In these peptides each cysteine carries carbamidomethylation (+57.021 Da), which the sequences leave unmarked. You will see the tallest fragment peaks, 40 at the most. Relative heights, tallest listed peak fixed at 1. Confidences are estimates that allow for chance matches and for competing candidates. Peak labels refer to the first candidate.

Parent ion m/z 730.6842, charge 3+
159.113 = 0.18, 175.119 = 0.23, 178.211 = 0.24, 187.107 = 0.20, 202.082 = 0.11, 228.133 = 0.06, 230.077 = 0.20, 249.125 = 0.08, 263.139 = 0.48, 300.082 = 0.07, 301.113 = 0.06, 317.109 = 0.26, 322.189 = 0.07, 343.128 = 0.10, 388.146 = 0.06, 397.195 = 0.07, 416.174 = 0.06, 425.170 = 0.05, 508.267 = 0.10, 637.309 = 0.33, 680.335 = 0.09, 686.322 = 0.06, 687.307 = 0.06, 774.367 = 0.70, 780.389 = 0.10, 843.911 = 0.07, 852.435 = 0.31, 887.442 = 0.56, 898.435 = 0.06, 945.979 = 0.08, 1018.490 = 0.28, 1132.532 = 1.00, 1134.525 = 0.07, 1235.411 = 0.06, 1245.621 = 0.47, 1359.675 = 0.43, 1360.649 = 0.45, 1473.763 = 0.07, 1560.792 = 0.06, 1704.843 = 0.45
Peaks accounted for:
  175.12 y1 +R
  322.19 y2 +F
  508.27 y3 +W
  637.31 y4 +E
  774.37 y5 +H
  887.44 y6 +L
  1018.49 y7 +M
  1132.53 y8 +N
  1245.62 y9 +L
  1359.68 y10 +N
  680.34 y10^2+
  780.39 y12^2+ +SI
  187.11 b2 +VS
  416.17 b4 +ND
  843.91 y14-17^2+
  159.11 a2
  202.08 internal-SN
  228.13 internal-IN
  230.08 internal-ND
  301.11 internal-NDA
  317.11 internal-SND
  388.15 internal-SNDA
Best match: VSNDAGSSINLNMLHEWFR (confidence 99%)
Theoretical neutral mass: 2189.0324 Da; Matched intensity: 67%; Backbone bonds with an ion: 13 of 18; Residues the ladder does not order: V1-S2, N3-D4, A5-S7, S8-I9

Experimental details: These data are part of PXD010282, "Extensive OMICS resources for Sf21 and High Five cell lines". Organisms in this study: Spodoptera frugiperda and Trichoplusia ni. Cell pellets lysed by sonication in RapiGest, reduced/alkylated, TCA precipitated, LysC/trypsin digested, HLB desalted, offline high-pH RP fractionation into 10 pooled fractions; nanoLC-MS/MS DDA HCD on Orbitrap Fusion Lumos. The sample: strain: High Five; material: cells; extract: tryptic peptides, high pH reversed-phase prefractionated; method: MaxQuant Andromeda peak list, HCD FTMS. Enzyme: trypsin. Where isotope peaks gave a fragment's charge, it was converted to its singly charged m/z.